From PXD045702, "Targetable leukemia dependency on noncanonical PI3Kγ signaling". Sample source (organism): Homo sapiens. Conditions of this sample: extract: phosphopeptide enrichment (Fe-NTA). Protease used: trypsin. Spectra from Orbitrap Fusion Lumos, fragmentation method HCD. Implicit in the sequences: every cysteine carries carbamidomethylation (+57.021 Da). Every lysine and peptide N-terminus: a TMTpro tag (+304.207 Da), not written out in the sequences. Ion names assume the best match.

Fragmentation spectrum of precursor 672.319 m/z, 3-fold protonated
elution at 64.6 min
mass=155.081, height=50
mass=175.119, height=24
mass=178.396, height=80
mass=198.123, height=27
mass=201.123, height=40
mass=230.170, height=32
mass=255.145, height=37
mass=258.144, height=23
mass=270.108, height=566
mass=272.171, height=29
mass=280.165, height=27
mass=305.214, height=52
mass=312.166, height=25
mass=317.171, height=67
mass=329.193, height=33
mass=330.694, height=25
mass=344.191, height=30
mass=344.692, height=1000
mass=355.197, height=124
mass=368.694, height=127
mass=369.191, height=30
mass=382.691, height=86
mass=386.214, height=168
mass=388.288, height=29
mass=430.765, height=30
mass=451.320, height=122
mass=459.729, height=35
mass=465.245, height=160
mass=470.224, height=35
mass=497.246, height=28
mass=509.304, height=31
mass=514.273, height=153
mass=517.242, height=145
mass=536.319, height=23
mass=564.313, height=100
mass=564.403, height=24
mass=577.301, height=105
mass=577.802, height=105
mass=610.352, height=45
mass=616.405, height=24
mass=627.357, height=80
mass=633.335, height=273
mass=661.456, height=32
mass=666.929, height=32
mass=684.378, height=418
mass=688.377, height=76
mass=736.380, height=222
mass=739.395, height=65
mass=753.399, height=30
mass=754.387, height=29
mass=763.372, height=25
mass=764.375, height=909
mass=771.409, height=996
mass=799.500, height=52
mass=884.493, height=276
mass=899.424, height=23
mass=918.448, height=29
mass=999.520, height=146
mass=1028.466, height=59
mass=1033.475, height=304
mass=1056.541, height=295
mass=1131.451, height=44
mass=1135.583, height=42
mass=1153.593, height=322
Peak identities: 175.12 is y1 +R, 272.17 is y2 +P, 329.19 is y3 +G, 386.21 is y4 +G, 514.27 is y5 +Q, 627.36 is y6 +L, 684.38 is y7 +G, 771.41 is y8 +S, 884.49 is y9 +I, 999.52 is y10 +D, 1056.54 is y11 +G, 1153.59 is y12 +P, 577.30 is y12(2+), 465.25 is b1 +C, 564.31 is b2 +V, 1131.45 is b7, 255.15 is y2-NH3, 312.17 is y3-NH3, 369.19 is y4-NH3, 497.25 is y5-NH3, 753.40 is y8-H2O, 754.39 is y8-NH3, 1135.58 is y12-H2O, 633.34 is b3-H3PO4, 764.38 is b4-H3PO4, 918.45 is b6-H3PO4, 1033.48 is b7-H3PO4, 536.32 is a2, 155.08 is int. PG, 201.12 is int. IS, 258.14 is int. ISG, 270.11 is int. PGD, 470.22 is int. PGDIS, 305.21 is tag ion, 577.80 is y12(2+) M+1
Candidates, best first: {"CVS[+79.9663]MPGDISGLQGGPR": "99%"}
Mods: phosphorylation on S3 | Molecular formula: C74[13C]7H137N22[15N]2O29PS2 | Matched intensity: 69% | Backbone bonds with an ion: 14 of 15 | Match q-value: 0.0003 | Protein match: Patatin-like phospholipase domain-containing protein 6 (PNPLA6, Q8IY17) | Residues: 418-433 | Organism: Homo sapiens | Measured neutral mass: 2013.935 Da | Residues whose order the peaks leave open: S3-M4